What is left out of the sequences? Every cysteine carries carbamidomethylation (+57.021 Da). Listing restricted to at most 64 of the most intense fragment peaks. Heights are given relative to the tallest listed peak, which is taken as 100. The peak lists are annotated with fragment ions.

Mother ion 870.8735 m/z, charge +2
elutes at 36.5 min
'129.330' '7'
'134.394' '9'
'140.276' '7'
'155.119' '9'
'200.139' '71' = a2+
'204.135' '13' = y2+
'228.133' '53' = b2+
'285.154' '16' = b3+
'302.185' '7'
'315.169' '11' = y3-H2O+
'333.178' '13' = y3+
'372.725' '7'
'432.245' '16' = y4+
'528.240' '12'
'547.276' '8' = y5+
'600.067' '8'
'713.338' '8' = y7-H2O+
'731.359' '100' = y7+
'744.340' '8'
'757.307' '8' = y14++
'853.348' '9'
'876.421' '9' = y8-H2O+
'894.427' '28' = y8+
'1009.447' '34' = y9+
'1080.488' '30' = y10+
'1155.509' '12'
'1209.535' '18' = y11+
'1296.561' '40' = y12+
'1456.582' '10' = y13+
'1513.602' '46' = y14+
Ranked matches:
* NLGCSEADYPSDVEGK [99%]
Modifications: only the fixed ones | Formula: C71H109N19O30S | Calculated monoisotopic mass: 1739.7308 Da | Precursor error: +0.9 ppm | Explained intensity: 85% | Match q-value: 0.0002 | Protein match: probable leucine aminopeptidase 2 (lap2, Q2ULM2) | Position in protein: 124-139 | Precursor neutral mass: 1739.732 Da

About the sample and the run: The study covers Lathyrus oleraceus and Aspergillus oryzae RIB40. Sample conditions: material: aqueous extract of colonized pea; time: 7 days; medium: whole yellow pea (solid-state fermentation). Cleavage enzyme: trypsin. The spectra were recorded on Orbitrap Exploris 480.